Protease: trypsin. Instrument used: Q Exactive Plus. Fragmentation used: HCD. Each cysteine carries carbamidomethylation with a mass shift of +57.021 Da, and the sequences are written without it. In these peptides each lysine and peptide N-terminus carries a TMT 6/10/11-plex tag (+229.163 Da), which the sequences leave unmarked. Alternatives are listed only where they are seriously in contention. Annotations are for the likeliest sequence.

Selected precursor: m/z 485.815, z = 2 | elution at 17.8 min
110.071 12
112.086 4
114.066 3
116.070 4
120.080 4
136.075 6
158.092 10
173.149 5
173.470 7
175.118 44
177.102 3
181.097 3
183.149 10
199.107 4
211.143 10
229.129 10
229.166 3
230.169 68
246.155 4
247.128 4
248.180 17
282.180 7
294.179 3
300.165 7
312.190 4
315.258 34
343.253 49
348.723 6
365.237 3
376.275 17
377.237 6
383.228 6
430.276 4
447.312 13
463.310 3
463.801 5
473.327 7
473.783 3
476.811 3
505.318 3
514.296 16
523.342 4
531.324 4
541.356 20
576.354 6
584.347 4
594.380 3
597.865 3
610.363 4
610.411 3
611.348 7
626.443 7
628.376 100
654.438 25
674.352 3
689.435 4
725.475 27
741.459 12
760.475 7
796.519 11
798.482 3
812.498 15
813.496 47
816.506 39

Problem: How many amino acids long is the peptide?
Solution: 7 residues.

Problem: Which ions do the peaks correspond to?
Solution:
175.118 → y1
246.155 → y2
430.276 → y4
531.324 → y5
628.376 → y6
343.253 → b1
541.356 → b3
654.438 → b4
725.475 → b5
796.519 → b6
158.092 → y1-NH3
229.129 → y2-NH3
300.165 → y3-NH3
514.296 → y5-NH3
610.363 → y6-H2O
611.348 → y6-NH3
523.342 → b3-H2O
315.258 → a1
626.443 → a4
476.811 → precursor-H2O^2
181.097 → int PT-H2O
199.107 → int PT
294.179 → int PTI-H2O
312.190 → int PTI
383.228 → int PTIA
112.086 → Imm-R-NH3
230.169 → tag ion

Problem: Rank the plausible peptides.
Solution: LPTIAAR, probability 99%

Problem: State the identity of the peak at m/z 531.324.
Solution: m/z 531.324 is labelled y5, which refers to the last 5 residues (TIAAR), charge 1+.